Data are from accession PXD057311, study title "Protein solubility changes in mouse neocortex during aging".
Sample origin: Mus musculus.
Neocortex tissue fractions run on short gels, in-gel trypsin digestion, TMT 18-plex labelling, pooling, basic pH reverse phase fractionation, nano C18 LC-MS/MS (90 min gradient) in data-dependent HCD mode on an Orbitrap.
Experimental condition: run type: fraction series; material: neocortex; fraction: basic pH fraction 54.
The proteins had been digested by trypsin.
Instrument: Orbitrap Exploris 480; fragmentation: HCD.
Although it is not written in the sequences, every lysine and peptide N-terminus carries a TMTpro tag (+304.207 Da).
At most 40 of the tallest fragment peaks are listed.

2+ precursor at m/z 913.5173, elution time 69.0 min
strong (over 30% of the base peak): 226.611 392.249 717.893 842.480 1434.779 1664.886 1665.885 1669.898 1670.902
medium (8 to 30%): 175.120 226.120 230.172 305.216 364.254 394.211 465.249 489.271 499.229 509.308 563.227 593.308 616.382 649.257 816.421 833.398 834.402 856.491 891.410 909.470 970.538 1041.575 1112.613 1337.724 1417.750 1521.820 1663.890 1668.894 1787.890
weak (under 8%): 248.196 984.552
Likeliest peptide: SPPQAAQPELSLQR [0.99]
PTMs: only the fixed ones
Calculated monoisotopic mass: 1825.0019 Da
Error: +10.0 ppm
Matched intensity: 49%
Bonds covered: 8 of 13
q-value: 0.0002
Protein: Receptor-type tyrosine-protein phosphatase-like N (Ptprn, Q60673)
Location: 323-336
Protein's organism: Mus musculus
Neutral mass: 1825.020 Da
Order taken from the database: P3-Q4, P8-E9, L10-Q13
Assignments: {"175.120": "y1", "226.120": "internal-PQ", "305.216": "tag ion", "364.254": "a1", "392.249": "b1", "394.211": "internal-PPQA", "465.249": "internal-PPQAA", "593.308": "internal-PPQAAQ", "616.382": "y5", "717.893": "y13^2", "842.480": "y7", "856.491": "b6", "970.538": "y8", "984.552": "b7", "1041.575": "y9", "1112.613": "y10", "1337.724": "y12", "1417.750": "y13-17", "1434.779": "y13"}